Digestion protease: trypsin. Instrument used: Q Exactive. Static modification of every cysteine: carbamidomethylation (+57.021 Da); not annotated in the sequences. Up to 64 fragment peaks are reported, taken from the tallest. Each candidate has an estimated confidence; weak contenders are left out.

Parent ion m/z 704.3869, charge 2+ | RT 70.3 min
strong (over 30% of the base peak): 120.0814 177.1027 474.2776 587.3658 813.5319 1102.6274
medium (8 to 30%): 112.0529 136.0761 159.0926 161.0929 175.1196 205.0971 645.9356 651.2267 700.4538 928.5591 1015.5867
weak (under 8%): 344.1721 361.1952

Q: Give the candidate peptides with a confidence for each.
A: GFTSSDLLLLWR, probability 99%

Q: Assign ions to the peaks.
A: [(175.1196, "y1"), (361.1952, "y2"), (474.2776, "y3"), (587.3658, "y4"), (700.4538, "y5"), (813.5319, "y6"), (928.5591, "y7"), (1015.5867, "y8"), (1102.6274, "y9"), (205.0971, "b2"), (344.1721, "y2-NH3"), (177.1027, "a2"), (120.0814, "immonium F"), (159.0926, "immonium W")]

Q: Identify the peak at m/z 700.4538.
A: It is y5 at m/z 700.4538: the last 5 residues (LLLWR), charge 1+.

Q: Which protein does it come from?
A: PilZ domain-containing protein (TPE_2242, S6A4S2, Treponema pedis), residues 40 to 51.

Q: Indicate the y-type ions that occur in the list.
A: y1, y2, y3, y4, y5, y6, y7, y8 and y9.

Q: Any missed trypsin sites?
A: Zero.